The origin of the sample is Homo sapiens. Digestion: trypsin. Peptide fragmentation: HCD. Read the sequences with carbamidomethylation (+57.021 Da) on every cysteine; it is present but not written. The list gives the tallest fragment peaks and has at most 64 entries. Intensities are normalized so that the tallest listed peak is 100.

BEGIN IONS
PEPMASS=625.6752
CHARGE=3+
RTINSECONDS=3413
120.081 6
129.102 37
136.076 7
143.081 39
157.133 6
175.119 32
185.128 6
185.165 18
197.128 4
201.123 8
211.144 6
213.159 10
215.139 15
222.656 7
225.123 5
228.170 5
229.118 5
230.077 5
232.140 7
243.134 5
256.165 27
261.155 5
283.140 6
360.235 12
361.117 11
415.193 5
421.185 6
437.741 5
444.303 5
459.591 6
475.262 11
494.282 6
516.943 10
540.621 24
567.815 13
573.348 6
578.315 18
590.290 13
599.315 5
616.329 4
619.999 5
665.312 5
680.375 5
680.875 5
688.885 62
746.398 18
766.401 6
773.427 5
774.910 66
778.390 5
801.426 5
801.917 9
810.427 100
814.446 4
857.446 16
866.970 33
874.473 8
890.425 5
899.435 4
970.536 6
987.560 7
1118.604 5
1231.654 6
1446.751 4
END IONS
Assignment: [+43.0058]-VLAGDKNFITAEELRR [99%]
Monoisotopic mass: 1874.0010 Da; Error: +1.5 ppm; Bond coverage: 12 of 15; Residues the ladder does not order: K6-N7, A11-E12, L14-R15
Marked peaks: 120.08 F immonium, 143.08 b1, 157.13 int(LA-CO), 175.12 y1, 185.13 int(LA), 197.13 int(IT-H2O), 215.14 int(IT), 222.66 y3^2, 225.12 int(EL-H2O), 228.17 a2, 243.13 int(EL), 256.17 b2, 415.19 int(GDKN), 437.74 y7^2, 444.30 y3, 494.28 y8^2, 516.94 y13^3, 540.62 y14^3, 567.82 y9^2, 573.35 y4, 578.32 b11-H2O^2, 616.33 y10-NH3^2, 620.00 prec-NH3^3, 680.38 y11-NH3^2, 680.88 y11-NH3^2+i, 688.89 y11^2, 746.40 y12^2, 766.40 y13-NH3^2, 773.43 y6, 774.91 y13^2, 801.43 y14-H2O^2, 801.92 y14-NH3^2, 810.43 y14^2, 857.45 y7-NH3, 866.97 y15^2, 874.47 y7, 970.54 y8-NH3, 987.56 y8